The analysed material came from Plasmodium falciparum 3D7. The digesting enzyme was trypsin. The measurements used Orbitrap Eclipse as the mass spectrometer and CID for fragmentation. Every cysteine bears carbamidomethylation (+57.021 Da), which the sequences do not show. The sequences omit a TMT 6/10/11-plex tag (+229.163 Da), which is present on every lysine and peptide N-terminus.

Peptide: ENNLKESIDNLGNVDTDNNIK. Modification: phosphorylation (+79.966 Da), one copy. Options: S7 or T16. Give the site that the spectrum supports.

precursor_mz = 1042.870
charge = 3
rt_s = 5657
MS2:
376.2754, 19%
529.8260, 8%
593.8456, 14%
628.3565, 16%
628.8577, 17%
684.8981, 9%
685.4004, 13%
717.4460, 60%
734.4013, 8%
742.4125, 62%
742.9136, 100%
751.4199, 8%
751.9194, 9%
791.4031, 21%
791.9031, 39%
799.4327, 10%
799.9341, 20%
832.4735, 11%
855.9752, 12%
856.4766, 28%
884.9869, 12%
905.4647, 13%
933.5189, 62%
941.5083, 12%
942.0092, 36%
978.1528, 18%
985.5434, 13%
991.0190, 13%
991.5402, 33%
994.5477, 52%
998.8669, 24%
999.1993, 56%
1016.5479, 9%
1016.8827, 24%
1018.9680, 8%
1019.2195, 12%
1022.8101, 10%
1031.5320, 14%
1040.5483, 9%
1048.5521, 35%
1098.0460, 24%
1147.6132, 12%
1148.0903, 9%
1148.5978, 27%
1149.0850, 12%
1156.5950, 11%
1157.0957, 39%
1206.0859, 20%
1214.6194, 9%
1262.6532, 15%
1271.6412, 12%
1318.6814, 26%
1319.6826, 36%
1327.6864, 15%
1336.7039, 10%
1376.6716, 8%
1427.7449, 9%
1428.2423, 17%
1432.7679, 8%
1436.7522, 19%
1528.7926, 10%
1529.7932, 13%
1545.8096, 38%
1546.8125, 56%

Compatible with b_9++ at 791.4031, y_6 at 933.5189 and y_12 at 1545.8096: S7. Not compatible: T16. The modified site is S7, giving ENNLKES(+79.97)IDNLGNVDTDNNIK.

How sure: confident
Peak identities:
- 742.9136: b_9-H3PO4++ 13C
- 933.5189: y_6
- 742.4125: b_9-H3PO4++
- 717.4460: y_4
- 1546.8125: y_12 13C
- 791.9031: b_9++ 13C
- 1545.8096: y_12
- 1319.6826: y_10 13C
- 1048.5521: y_7
- 1318.6814: y_10
- 791.4031: b_9++
- 376.2754: y_1
- 628.8577: b_7-H3PO4++ 13C
- 628.3565: b_7-H3PO4++
- 1327.6864: y_19++
- 593.8456: b_6++
- 1031.5320: y_7-NH3
- 685.4004: b_8-H3PO4++ 13C
- 1529.7932: y_12-NH3 13C
- 1147.6132: y_8
- 855.9752: b_11-H3PO4++
- 941.5083: b_13-H3PO4++
- 1156.5950: b_17-H3PO4++
- 832.4735: y_5
- 1528.7926: y_12-NH3
- 799.4327: b_10-H3PO4++
- 684.8981: b_8-H3PO4++